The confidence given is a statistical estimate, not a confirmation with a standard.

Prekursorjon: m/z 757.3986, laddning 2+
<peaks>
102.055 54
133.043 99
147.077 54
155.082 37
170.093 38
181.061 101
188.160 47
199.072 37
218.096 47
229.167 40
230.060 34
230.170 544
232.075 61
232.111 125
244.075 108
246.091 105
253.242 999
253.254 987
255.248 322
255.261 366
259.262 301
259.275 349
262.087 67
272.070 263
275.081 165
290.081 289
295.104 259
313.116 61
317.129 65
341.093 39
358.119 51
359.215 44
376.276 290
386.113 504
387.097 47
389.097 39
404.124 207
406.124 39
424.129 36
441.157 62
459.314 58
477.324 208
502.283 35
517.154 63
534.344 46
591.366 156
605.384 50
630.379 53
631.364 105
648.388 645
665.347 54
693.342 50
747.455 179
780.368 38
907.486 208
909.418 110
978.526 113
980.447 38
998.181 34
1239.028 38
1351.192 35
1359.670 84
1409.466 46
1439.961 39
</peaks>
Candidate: (tmt)-EGNYSEASAK(tmt), good
Mods: a TMT 6/10/11-plex tag on the N-terminus and a TMT 6/10/11-plex tag on K10
Precursor error: +0.0 ppm
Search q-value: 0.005
Protein: Tetratricopeptide repeat protein 21B (MGAL_10B001144, A0A8B6C4R0)
Residues whose order the peaks leave open: G2-Y4, S8-A9
Fragment matches: 230.170 = cleaved tag, 376.276 = y1+, 909.418 = b6+, 102.055 = imm E, 665.347 = a4+, 605.384 = y4+, 693.342 = b4+, 534.344 = y3+, 359.215 = b1+, 780.368 = b5+, 980.447 = b7+, 502.283 = a3+

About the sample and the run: The specimen is from Mytilus galloprovincialis. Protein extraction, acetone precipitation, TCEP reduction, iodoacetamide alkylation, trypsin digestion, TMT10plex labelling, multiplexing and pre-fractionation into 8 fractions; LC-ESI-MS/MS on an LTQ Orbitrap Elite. Sample conditions: material: oocytes; multiplexed conditions: seawater control, DMSO 1.5 M, ethylene glycol 1.5 M, each cryoprotectant with flash freezing or monitored slow freezing; fraction: 2. Digestion: trypsin. Measurements were performed with LTQ Orbitrap Elite as the instrument.